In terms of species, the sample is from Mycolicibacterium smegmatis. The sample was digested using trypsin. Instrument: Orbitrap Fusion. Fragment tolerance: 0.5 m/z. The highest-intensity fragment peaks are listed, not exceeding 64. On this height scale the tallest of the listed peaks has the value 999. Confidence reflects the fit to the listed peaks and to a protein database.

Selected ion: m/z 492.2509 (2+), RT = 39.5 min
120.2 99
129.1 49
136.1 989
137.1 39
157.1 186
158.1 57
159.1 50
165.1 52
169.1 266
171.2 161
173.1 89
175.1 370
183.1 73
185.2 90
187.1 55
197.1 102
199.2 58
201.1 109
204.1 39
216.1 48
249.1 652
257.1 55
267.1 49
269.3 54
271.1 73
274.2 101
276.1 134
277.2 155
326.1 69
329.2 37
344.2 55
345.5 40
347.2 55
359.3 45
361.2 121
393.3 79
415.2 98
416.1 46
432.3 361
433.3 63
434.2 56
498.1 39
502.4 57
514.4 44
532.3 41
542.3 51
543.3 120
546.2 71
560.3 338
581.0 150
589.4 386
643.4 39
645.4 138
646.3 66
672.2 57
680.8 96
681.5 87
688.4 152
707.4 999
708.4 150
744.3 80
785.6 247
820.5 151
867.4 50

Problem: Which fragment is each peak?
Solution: 175.1 (y1 +R), 361.2 (y3 +GE), 432.3 (y4 +A), 560.3 (y5 +Q), 707.4 (y6 +F), 820.5 (y7 +L), 277.2 (b2 +YL), 157.1 (y1-H2O), 344.2 (y3-NH3), 415.2 (y4-NH3), 542.3 (y5-H2O), 543.3 (y5-NH3), 249.1 (a2), 120.2 (Imm-F), 433.3 (y4 isotope), 708.4 (y6 isotope)

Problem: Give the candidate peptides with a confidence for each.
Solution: YLFQAGER
Reliability: 99%

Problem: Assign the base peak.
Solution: mz=707.4; ion=y6; description=the last 6 residues (FQAGER), charge 1+

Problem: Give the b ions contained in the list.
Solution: b2.

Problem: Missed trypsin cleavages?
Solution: There are none.